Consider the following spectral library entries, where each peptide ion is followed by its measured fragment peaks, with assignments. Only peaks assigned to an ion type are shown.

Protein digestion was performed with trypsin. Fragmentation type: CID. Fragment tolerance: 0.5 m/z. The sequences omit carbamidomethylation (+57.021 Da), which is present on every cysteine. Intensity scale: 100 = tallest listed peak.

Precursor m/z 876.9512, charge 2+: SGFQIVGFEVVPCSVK
	590.32 100.0 y5
	1163.58 99.8 b11
	1121.52 49.8 y10
	1164.61 34.9 b11 13C
	1064.48 32.8 y9
	1122.48 27.7 y10 13C
	1220.63 24.1 y11
	689.32 22.5 y6 or b7
	632.29 17.9 b6
	591.28 17.0 y5 13C
	788.40 15.7 y7
	917.43 13.9 y8
	836.47 11.0 b8
	1221.66 11.0 y11 13C
	1065.55 9.8 y9 13C
	965.45 8.2 b9
	918.51 8.0 y8 13C
	867.94 7.9 prec-H2O++
	533.15 7.6 b5
	1145.48 7.1 b11-H2O
	516.21 6.6 b5-NH3
	837.52 5.9 b8 13C
	614.26 5.5 b6-H2O
	966.58 5.3 b9 13C
	1333.64 4.7 y12
	789.38 4.5 y7 13C
	947.42 4.5 b9-H2O
Probability correct: 0.99

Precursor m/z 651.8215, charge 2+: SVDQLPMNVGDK
	760.37 100.0 y7
	642.96 44.0 prec-H2O++
	543.27 28.7 b5
	761.39 20.8 y7 13C
	873.30 18.7 y8
	558.88 18.6 y10++
	1116.52 10.9 y10
	430.11 7.9 b4
	874.35 7.9 y8 13C
Probability correct: 0.99

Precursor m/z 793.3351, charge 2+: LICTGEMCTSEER
	680.33 100.0 y11++
	912.39 24.1 y7
	1098.35 23.3 y9
	1199.46 23.1 y10
	781.29 19.2 y6
	784.44 16.9 prec-H2O++
	1359.46 12.0 y11
	1041.40 10.3 y8
	671.36 10.0 y11-H2O++
	621.33 9.2 y5
	1099.36 8.0 y9 13C
	520.17 7.8 y4
	1200.53 7.6 y10 13C
	387.19 6.4 b3
	782.31 5.5 y6 13C
	913.48 5.2 y7 13C
	805.24 4.8 b7
	674.31 4.5 b6
	965.50 4.3 b8
	433.13 3.9 y3
	1360.59 3.6 y11 13C
Probability correct: 0.99